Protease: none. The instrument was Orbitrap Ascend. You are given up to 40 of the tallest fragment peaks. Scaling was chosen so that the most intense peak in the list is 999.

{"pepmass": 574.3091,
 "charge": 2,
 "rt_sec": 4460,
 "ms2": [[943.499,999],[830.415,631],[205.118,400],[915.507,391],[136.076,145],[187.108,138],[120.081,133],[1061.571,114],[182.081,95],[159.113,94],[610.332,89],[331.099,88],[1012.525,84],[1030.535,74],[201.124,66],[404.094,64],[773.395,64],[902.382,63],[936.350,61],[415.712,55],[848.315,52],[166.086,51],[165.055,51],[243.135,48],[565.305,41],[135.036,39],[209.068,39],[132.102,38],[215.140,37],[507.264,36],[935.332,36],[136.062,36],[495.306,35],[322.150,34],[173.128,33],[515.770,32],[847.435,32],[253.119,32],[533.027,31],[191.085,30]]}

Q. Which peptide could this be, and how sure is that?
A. RPLQDYGISV
Assignment confidence: very strong, 99%
Other possibilities: -

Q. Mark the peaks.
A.
* 205.118 = y(2) +SV
* 495.306 = b(4)
* 610.332 = b(5) +D
* 773.395 = b(6) +Y
* 830.415 = b(7) +G
* 415.712 = b(7)++
* 943.499 = b(8) +I
* 1030.535 = b(9) +S
* 515.770 = b(9)++
* 187.108 = y(2)-H2O
* 1012.525 = b(9)-H2O
* 915.507 = a(8)
* 565.305 = p-H2O++
* 173.128 = int IS-CO
* 201.124 = int IS
* 136.076 = Y immonium

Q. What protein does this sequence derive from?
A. Thioredoxin domain-containing protein 16 (TXNDC16, Q9P2K2), residues 70 to 79.

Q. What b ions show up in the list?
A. b4, b5, b6, b7, b8 and b9.